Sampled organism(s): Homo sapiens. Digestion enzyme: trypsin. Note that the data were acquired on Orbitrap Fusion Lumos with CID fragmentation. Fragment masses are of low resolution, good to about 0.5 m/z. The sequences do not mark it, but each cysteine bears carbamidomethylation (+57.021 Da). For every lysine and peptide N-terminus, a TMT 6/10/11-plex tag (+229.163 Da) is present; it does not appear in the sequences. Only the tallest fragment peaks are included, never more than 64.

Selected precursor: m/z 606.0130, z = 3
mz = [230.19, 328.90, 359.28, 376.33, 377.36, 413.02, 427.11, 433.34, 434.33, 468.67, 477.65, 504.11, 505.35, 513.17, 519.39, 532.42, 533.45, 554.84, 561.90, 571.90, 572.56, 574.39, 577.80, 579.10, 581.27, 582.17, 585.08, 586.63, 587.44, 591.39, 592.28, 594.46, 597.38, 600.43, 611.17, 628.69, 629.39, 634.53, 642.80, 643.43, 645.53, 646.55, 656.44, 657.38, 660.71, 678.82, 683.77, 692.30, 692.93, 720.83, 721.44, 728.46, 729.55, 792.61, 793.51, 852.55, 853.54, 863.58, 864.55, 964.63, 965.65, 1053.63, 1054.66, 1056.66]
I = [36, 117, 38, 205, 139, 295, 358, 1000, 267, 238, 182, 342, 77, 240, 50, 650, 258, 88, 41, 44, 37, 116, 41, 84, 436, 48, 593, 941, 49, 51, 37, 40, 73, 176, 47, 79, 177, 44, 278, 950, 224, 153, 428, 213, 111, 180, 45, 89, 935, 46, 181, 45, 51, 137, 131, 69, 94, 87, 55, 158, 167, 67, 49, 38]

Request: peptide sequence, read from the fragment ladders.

The 3+ precursor at m/z 606.0130 corresponds to a neutral mass of 1815.017 Da.

For the y series, read from the C-terminus and start from water plus a proton (19.018):
y1 376.33: +357.31 = K(+229.16)
y2 433.34: +57.01 = G
y3 532.42: +99.08 = V
y4 645.53: +113.11 = L/I
y5 792.61: +147.08 = a gap consistent with F, or M(+15.99)
y6 863.58: +70.97 = A
y7 964.63: +101.05 = T
From the last y ion up to MH+: 851.39 = a gap that this step does not resolve

The b series goes from the N-terminus, and its starting value is a proton (1.007):
b? 519.39: +518.38 = maybe C(+57.02) + E, after taking off the terminal +229.16; order not shown
b? 656.44: +137.05 = H
b? 852.55: +196.11 = maybe P + V; order not shown

From these steps alone: {518.38}H{196.11}TA{147.08}LVGK. Read L as L or I.

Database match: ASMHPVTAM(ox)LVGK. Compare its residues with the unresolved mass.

The gap of 518.38 is (tmt)-ASM, calculated 518.273.
The gap of 196.11 is PV, calculated 196.121.
The gap of 147.08 is M(ox), calculated 147.035.
Calculated mass 1815.015 Da; observed 1815.017 Da.

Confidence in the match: 0.99
Labelled peaks: 433.34 is y2 | 586.63 is b9^2+ | 532.42 is y3 | 581.27 is y9^2+ | 656.44 is b4 | 427.11 is b6^2+ | 504.11 is b8-H2O^2+ | 642.80 is b10^2+ | 434.33 is y2 isotope | 533.45 is y3 isotope | 513.17 is b8^2+ | 645.53 is y4 | 657.38 is b4 isotope | 376.33 is y1 | 600.43 is p-H2O^3+ | 964.63 is y7 | 792.61 is y5 | 328.90 is b4^2+ | 692.30 is b11^2+ | 863.58 is y6 | 852.55 is b6 | 864.55 is y6 isotope | 519.39 is b3 | 720.83 is b12^2+ | 571.90 is y9-H2O^2+ | 359.28 is y1-NH3